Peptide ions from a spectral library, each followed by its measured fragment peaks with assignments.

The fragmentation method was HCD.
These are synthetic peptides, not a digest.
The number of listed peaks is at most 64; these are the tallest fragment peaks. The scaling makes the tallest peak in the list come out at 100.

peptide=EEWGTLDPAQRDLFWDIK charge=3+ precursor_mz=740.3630
102.054 5 a1
120.081 19 Imm-F
129.102 33 y1-H2O
130.065 11
130.086 21 y1-NH3
132.081 5
136.075 9
147.112 39 y1
159.077 7 internal GT
159.091 100 Imm-W
170.060 9
175.119 9
183.149 7
187.086 12
187.144 7 internal TL-CO
195.076 8
201.123 5 internal LD-CO
211.143 5
213.086 10 internal DP
215.138 6 internal TL
229.118 5 internal LD
231.097 32 a2
241.081 15 b2-H2O
242.187 5 y2-H2O
254.150 6
259.092 15 b2
260.196 61 y2
302.112 6 internal WD
327.144 6 internal WGT-H2O
345.154 8 internal WGT
369.177 5
375.224 14 y3
387.188 5 internal GTLD
427.158 7 b3-H2O
484.184 8 b4-H2O
555.261 6
561.302 9 y4
565.274 23
567.219 5
686.351 7 y11-NH3^2
694.868 86 y11^2
708.370 6 y5
731.400 8
751.433 7
752.376 11 y12^2
752.890 7
808.922 6 y13^2
828.440 9
834.390 5
859.452 7 y14^2
859.948 8 y14^2+i
878.954 5 y15-H2O^2
887.960 24 y15^2
981.000 7 y16^2
981.497 10 y16^2+i
1129.540 45
1131.528 7
1215.603 5
1242.609 7
1244.572 9
1357.644 5
1388.704 13
1515.725 6
1516.724 9
ID confidence: 99%

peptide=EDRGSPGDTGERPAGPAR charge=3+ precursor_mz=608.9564
101.071 4
102.055 5 a1
110.071 3
129.102 21
147.113 5
156.077 4
175.119 19 y1
187.070 4 internal GE
204.131 3
217.082 3 a2
240.135 4
270.109 5 internal PGD
283.139 3
354.198 5 y7-NH3^2
362.715 18 y7^2
400.231 5 y4
401.177 4 b3
497.759 7 y10-NH3^2
506.270 100 y10^2
527.602 19 y16^3
532.287 3
545.230 5 b5
546.764 3
565.938 22
568.323 21 y6
570.263 4
577.281 5
586.775 3
592.272 3
594.281 5
594.949 3
599.296 5
599.790 5
600.280 6
600.769 5
602.953 25 p-H2O^3
603.284 35 p-NH3^3
616.296 4
629.275 6 b12^2
640.820 13 y13^2
648.312 5
684.341 6 y14^2
684.832 3
699.311 5 b7
707.396 4 y7-NH3
712.849 12 y15^2
741.829 11 b15^2
742.342 15
761.371 4
796.319 5 b8-H2O
809.424 3
811.876 7
812.366 3
812.868 4
814.328 47 b8
825.873 8 b17^2
832.376 3
834.881 4
945.417 4
966.391 3
972.410 4 b10
1101.441 3 b11
1554.588 3
1682.646 3
ID confidence: 99%

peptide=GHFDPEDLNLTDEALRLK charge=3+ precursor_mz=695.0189
110.071 11 Imm-H
120.081 23 Imm-F
122.071 7
129.102 34 y1-H2O
130.086 11 y1-NH3
136.076 13
147.113 21 y1
150.066 6
167.093 28 a2
175.119 13
178.061 31
195.088 97 b2
199.108 12 internal PE-CO
200.140 8 y3-NH3^2
201.122 10
215.139 8 internal LT
217.082 8 internal TD
219.149 8
226.155 8
227.102 15 internal PE
228.135 16 internal LN
260.197 8 y2
262.086 11
262.150 8
297.120 10
324.145 7 b3-H2O
342.129 21 internal DPE
342.160 15 b3
399.658 11 b7^2
416.297 12 y3
455.215 7 internal PEDL
456.199 7 b8^2
457.183 52 b4
473.273 11 y8^2
529.380 18 y4
569.257 9 internal PEDLN
600.419 31 y5
683.284 11 b6
686.351 11
711.452 8 y6-H2O
729.462 51 y6
787.411 21
798.302 67 b7
805.440 9
805.929 8
811.925 8
813.938 38 y14^2
817.450 8
844.487 71 y7
869.445 10
871.456 6 y15^2
911.386 31 b8
916.470 10
918.979 9
919.469 11
927.524 11 y8-H2O
945.535 100 y8
1025.433 41 b9
1026.424 21
1058.621 29 y9
1118.570 6
1155.634 8 y10-NH3
1172.665 26 y10
1400.777 7 y12
ID confidence: 99%